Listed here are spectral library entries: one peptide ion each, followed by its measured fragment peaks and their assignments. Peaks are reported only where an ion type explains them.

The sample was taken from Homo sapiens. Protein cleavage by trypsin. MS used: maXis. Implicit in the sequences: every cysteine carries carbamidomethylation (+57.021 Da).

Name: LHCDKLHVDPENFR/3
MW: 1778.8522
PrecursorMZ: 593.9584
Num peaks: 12
223.158 1 a2
436.232 3 y3
517.245 2 int. CDKL
559.775 4 b9^2
627.836 1 y10^2
654.303 1 b5
662.327 29 y5
663.812 1 b11-H2O^2
777.364 11 y6
1369.710 4 y11
1529.726 29 y12
1779.861 100 precursor
Est. probability: 99%